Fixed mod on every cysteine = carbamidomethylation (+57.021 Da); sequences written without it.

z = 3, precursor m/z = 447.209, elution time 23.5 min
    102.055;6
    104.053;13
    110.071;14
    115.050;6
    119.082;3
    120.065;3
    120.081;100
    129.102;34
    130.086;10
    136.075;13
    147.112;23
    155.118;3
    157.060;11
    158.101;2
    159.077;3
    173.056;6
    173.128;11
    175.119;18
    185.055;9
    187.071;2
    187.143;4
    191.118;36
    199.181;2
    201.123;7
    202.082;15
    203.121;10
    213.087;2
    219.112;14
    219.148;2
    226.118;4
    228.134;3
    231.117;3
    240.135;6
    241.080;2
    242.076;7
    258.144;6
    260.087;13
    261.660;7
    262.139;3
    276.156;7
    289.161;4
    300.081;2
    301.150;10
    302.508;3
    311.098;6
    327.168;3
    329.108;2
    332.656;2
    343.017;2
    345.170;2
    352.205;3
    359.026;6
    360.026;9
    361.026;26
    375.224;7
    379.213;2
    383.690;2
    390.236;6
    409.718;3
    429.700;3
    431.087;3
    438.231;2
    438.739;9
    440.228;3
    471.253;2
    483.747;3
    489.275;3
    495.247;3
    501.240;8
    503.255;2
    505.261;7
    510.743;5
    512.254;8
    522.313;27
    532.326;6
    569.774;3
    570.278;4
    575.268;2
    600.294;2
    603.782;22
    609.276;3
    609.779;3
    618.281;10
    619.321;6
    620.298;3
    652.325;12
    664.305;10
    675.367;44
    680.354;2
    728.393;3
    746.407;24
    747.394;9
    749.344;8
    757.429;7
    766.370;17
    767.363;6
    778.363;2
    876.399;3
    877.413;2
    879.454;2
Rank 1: SNDGSLNFDKDK
Confidence in the match: very high, 99%
Calculated mass: 1338.6052 Da
Matched intensity: 38%
Cleavages seen: 10 of 11
Precursor neutral mass: 1338.605 Da
Residues the ladder does not order: S1-N2
Fragment ions:
mz,ion
120.081,Imm-F
129.102,y(1)-18
147.112,y(1)
766.370,y(6)
202.082,b(2)
260.087,DGS internal
652.325,y(5)
618.281,y(11)-17^2+
130.086,y(1)-17
185.055,b(2)-17
749.344,y(6)-17
512.254,y(9)^2+
505.261,y(4)
242.076,DGS-18 internal
390.236,y(3)
258.144,GSL internal
240.135,GSL-18 internal
570.278,y(10)^2+ 13C
440.228,y(7)^2+
569.774,y(10)^2+
483.747,y(8)^2+
262.139,y(2)
503.255,y(9)-18^2+
383.690,y(6)^2+
879.454,y(7)
300.081,b(3)-17

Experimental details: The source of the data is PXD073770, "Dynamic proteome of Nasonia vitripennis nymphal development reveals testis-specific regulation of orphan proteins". Organism(s): Nasonia vitripennis. Proteins were subjected to digestion with trypsin. Spectra from Q Exactive HF.